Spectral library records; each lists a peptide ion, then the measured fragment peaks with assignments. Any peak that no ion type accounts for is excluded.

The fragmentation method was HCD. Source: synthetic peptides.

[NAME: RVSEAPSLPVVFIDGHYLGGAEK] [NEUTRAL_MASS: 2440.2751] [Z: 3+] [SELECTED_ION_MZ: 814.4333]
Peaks
840.458 100% b8
1046.492 36% y10
1036.580 33% b10
469.259 28% b9++
1306.644 28% y12
812.466 27% a8
931.465 25% y9
727.375 23% b7
1159.575 22% y11
1135.648 22% b11
494.299 19% int. PSLPV
737.383 19% y7
411.728 18% b8-H2O++
197.129 17% int. PV
709.363 17% b7-H2O
653.826 16% y12++
461.237 15% y5
120.081 14% b2-NH3++
296.197 14% int. PVV
574.320 13% y6
169.134 13% int. PV-CO
1405.714 13% y13
801.422 12% y15++
518.793 12% b10++
568.326 12% b11++
543.291 12% b5
420.731 9% b8++
147.113 9% y1
703.361 9% y13++
580.291 9% y11++
1282.727 9% b12
129.103 9% y1-H2O
874.447 8% y8
1008.589 8% a10
523.748 7% y10++
395.230 7% int. PSLP
466.235 7% y9++
1107.651 7% a11
934.494 6% b17++
853.457 6% b16++ isotope
355.186 6% b7-H2O++
1601.839 6% y15
437.726 5% y8++
258.146 5% y2-H2O
1510.837 5% b14
852.952 5% b16++
822.450 5% b8-H2O
110.072 5% immonium H
808.758 5% prec-NH3+++
1567.852 4% b15
130.086 4% y1-NH3
276.155 4% y2
443.266 4% int. PVVF
472.251 4% b4
219.149 4% int. VF-CO
247.144 4% int. VF
404.214 3% y4
920.492 3% b9-NH3
347.191 3% y3
1083.570 3% b21++
201.124 2% int. SL
376.188 2% int. FID
136.075 2% immonium Y
$$$$
Chance of being right: 99%